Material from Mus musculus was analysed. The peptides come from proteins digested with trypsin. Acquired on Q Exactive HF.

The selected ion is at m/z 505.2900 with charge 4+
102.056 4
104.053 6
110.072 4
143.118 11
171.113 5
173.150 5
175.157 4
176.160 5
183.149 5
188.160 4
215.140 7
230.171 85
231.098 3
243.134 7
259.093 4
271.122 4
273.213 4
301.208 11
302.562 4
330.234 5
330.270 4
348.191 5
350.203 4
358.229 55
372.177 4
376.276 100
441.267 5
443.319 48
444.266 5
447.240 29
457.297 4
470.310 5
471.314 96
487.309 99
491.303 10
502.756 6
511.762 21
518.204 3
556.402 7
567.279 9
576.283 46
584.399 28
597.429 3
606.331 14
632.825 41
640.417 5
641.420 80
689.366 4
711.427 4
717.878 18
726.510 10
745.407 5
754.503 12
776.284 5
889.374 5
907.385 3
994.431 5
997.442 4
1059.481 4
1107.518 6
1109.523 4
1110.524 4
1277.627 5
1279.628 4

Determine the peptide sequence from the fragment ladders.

The neutral mass is 2017.131 Da for the 4+ precursor at m/z 505.2900.

y ions read from the C-terminal end; the starting point is water plus a proton (19.018):
y1 376.276: +357.258 = K(+229.16)
y2 491.303: +115.027 = D
y3 606.331: +115.028 = D
From the end of the y ladder to the whole peptide (MH+): 1411.81 = a gap (residues unknown)

The b series is read from the N-terminus and starts from a proton (1.007):
b1 301.208: +300.201 = A with the terminal +229.16
b2 358.229: +57.021 = G
b3 471.314: +113.085 = L/I
b4 584.399: +113.085 = L/I
b5 641.420: +57.021 = G
b6 754.503: +113.083 = L/I

Across the two ladders, b 754.503 to the complement of y 606.331: 658.31 = a gap (residues unknown)

Reading, N- to C-terminus: [TMT6plex]-AGLLGL{658.31}DDK[TMT6plex] (unresolved stretches are given as masses). Leu and Ile weigh the same, so both are written L.

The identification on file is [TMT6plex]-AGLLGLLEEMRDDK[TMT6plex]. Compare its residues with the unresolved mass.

658.31 = LEEMR (calculated 658.311)
Its calculated mass is 2017.128 Da, and the precursor gives 2017.131.

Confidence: 0.99
Peak labels: 102.056: E immonium; 104.053: M immonium; 143.118: GL-CO internal; 171.113: GL internal; 215.140: LE-CO internal; 230.171: whole tag; 231.098: EE-CO internal; 243.134: LE internal; 259.093: EE internal; 273.213: a1+; 301.208: b1+; 330.234: a2+; 358.229: b2+; 372.177: LEE internal; 376.276: y1+; 443.319: a3+; 447.240: y5++; 471.314: b3+; 491.303: y2+; 502.756: y6-H2O++; 511.762: y6++; 518.204: MRDD internal; 556.402: a4+; 567.279: y7-H2O++; 576.283: y7++; 584.399: b4+; 606.331: y3+; 632.825: y8++; 641.420: b5+; 689.366: y9++; 717.878: y10++; 726.510: a6+; 745.407: y4-NH3+; 754.503: b6+